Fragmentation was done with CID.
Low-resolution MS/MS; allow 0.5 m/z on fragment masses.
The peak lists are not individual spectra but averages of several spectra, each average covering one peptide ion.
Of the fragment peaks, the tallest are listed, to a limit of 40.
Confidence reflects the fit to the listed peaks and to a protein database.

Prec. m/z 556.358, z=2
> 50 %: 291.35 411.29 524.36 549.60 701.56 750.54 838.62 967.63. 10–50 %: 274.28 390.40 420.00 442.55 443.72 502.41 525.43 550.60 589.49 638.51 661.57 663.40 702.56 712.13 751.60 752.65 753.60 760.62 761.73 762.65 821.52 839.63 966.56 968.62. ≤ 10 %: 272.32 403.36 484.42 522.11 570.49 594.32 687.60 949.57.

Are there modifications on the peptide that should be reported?
Yes, it carries an iTRAQ 4-plex tag on the N-terminus and an iTRAQ 4-plex tag on K7.

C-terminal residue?
K, lysine.

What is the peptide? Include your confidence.
(+144.10)-EHILLAK(+144.10)
Confidence: very likely, 95%
Alternatives: -

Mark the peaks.
b1 or y1-17 at 274.28, y1 at 291.35, b2 at 411.29, y6^2+ at 420.00, b3 at 524.36, b3 M+1 at 525.43, y4-18 at 570.49, y5 at 701.56, y5 M+1 at 702.56, b5 at 750.54, b6 at 821.52, y6 at 838.62, y6 M+1 at 839.63

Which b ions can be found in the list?
b2, b3, b5 and b6.